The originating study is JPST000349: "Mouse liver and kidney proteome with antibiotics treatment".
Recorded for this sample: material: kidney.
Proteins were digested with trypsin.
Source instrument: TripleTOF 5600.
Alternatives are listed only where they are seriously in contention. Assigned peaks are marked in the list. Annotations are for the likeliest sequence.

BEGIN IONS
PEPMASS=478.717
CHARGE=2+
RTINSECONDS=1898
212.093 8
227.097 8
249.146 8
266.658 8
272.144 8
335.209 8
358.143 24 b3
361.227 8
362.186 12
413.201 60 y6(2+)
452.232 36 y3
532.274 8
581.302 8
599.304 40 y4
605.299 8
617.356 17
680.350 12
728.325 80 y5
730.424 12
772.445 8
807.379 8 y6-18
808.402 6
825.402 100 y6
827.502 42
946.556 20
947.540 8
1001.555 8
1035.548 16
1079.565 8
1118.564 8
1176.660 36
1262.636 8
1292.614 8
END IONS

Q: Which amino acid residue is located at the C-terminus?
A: Arginine (R)

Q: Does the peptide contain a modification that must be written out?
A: No modification to report.

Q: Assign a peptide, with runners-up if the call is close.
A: MPEFYNR
Match confidence: almost certain
Next best: nothing close

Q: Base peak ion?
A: At m/z 825.402 the ion is y6, which denotes the last 6 residues (PEFYNR), charge 1+.

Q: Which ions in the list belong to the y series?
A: y3, y4, y5 and y6.

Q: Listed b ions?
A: b3.